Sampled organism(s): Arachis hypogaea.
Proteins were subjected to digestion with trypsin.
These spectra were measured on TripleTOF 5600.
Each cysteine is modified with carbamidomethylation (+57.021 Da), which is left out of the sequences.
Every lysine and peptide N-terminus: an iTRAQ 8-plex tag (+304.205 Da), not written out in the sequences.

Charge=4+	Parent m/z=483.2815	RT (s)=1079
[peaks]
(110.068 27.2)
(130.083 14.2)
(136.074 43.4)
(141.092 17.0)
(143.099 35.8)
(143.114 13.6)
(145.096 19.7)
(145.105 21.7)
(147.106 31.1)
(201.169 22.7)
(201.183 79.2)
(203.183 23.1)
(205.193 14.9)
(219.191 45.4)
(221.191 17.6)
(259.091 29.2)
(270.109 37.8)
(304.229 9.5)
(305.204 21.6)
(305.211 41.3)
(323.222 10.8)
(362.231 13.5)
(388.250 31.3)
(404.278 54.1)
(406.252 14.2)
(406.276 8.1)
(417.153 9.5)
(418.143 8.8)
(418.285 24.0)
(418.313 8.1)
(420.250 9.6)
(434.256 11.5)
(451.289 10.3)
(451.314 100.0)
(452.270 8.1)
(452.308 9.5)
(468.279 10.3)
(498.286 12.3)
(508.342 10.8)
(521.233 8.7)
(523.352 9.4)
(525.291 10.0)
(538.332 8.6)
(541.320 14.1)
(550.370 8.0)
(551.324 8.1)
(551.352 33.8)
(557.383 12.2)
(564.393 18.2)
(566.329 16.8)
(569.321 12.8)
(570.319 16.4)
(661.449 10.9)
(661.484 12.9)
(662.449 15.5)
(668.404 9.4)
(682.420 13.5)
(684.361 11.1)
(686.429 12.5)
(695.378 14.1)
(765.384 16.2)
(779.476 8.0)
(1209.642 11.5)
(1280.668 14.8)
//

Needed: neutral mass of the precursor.
1929.097 Da, calculated as (m/z − 1.00728) × 4.

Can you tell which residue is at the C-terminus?
Lysine [K].

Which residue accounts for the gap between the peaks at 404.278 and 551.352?
gap=147.074; residue=phenylalanine (F); residue mass=147.068

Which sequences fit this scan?
VFVAVDTDRDGK
Posterior probability: 0.99

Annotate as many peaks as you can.
451.31 = y_1; 508.34 = y_2; 779.48 = y_4; 1209.64 = y_8; 1280.67 = y_9; 404.28 = b_1; 551.35 = b_2; 523.35 = a_2; 305.21 = intact tag

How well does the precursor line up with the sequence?
Theory gives m/z 483.2768; the error is then +9.7 ppm.